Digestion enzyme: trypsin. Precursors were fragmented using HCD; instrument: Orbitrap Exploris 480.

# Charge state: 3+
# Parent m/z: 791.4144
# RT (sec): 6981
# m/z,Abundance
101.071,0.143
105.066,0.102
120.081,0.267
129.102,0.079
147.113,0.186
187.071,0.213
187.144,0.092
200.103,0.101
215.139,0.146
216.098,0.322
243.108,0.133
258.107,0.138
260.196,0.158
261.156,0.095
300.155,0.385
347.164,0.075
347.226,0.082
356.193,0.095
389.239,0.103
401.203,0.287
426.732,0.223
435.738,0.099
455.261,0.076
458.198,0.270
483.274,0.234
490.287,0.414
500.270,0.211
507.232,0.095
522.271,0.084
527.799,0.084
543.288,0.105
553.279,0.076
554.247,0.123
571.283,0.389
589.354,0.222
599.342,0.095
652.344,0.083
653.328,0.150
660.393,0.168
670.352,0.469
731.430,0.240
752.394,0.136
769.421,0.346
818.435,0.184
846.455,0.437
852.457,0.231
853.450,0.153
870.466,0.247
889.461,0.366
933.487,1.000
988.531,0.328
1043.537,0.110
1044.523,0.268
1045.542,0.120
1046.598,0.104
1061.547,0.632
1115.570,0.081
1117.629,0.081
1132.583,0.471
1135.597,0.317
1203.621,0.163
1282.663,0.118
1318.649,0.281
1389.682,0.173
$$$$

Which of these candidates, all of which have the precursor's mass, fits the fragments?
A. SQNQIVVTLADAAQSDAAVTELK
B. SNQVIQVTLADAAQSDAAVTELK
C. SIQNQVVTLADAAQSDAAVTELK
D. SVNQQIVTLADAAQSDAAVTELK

A

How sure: 99%
Peak assignments: 147.113 = y(1) | 260.196 = y(2) | 389.239 = y(3) | 490.287 = y(4) | 589.354 = y(5) | 660.393 = y(6) | 731.430 = y(7) | 846.455 = y(8) | 933.487 = y(9) | 1061.547 = y(10) | 1132.583 = y(11) | 1203.621 = y(12) | 1318.649 = y(13) | 1389.682 = y(14) | 216.098 = b(2) | 458.198 = b(4) | 571.283 = b(5) | 670.352 = b(6) | 769.421 = b(7) | 870.466 = b(8) | 129.102 = y(1)-H2O | 1043.537 = y(10)-H2O | 1044.523 = y(10)-NH3 | 522.271 = y(10)-H2O^2+ | 652.344 = b(6)-H2O | 653.328 = b(6)-NH3 | 752.394 = b(7)-NH3 | 852.457 = b(8)-H2O | 543.288 = a(5) | 187.071 = internal AD | 187.144 = internal TL-CO | 200.103 = internal AQ | 215.139 = internal TL | 243.108 = internal QN | 258.107 = internal ADA | 300.155 = internal LAD | 356.193 = internal NQI | 401.203 = internal TLAD | 455.261 = internal NQIV | 101.071 = immonium Q